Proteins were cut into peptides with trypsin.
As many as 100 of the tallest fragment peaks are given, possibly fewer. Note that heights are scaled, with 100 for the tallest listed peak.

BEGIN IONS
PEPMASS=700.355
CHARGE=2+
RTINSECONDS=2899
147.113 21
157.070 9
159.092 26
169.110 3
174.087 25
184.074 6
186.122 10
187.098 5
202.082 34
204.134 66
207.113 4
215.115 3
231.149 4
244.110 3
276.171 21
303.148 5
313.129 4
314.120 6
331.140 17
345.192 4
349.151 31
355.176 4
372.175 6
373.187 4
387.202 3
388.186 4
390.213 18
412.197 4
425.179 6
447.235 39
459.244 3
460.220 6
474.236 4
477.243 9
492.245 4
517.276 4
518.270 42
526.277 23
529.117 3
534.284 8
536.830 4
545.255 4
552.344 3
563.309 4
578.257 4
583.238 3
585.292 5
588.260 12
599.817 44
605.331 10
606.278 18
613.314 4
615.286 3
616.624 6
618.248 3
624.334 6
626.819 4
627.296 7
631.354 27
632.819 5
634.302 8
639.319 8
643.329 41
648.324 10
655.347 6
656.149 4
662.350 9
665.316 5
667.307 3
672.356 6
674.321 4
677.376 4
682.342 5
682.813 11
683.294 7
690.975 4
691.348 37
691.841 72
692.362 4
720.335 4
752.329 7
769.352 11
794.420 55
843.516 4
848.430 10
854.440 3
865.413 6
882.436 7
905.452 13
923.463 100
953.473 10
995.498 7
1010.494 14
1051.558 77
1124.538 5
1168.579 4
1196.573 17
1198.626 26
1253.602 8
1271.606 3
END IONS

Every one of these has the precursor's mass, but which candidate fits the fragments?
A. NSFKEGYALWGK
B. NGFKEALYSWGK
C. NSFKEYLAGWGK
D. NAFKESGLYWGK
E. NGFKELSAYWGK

Choose C, NSFKEYLAGWGK.

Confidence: firm, 99%
Fragment matches:
m/z 147.113: y(1)+
m/z 159.092: Imm-W
m/z 174.087: a(2)+
m/z 184.074: b(2)-H2O+
m/z 186.122: y(2)-H2O+
m/z 202.082: b(2)+
m/z 204.134: y(2)+
m/z 244.110: int. GW
m/z 276.171: int. FK
m/z 331.140: b(3)-H2O+
m/z 349.151: b(3)+
m/z 373.187: y(3)-NH3+
m/z 390.213: y(3)+
m/z 447.235: y(4)+
m/z 460.220: b(4)-NH3+
m/z 477.243: b(4)+
m/z 492.245: int. SFKE
m/z 517.276: y(9)-H2O++
m/z 518.270: y(5)+
m/z 526.277: y(9)++
m/z 599.817: y(10)++
m/z 627.296: b(11)++
m/z 631.354: y(6)+
m/z 643.329: y(11)++
m/z 691.348: prec-H2O++
m/z 691.841: prec-NH3++
m/z 752.329: b(6)-NH3+
m/z 769.352: b(6)+
m/z 794.420: y(7)+
m/z 854.440: a(7)+
m/z 865.413: b(7)-NH3+
m/z 882.436: b(7)+
m/z 905.452: y(8)-H2O+
m/z 923.463: y(8)+
m/z 953.473: b(8)+
m/z 1010.494: b(9)+
m/z 1051.558: y(9)+
m/z 1168.579: a(10)+
m/z 1196.573: b(10)+
m/z 1198.626: y(10)+
m/z 1253.602: b(11)+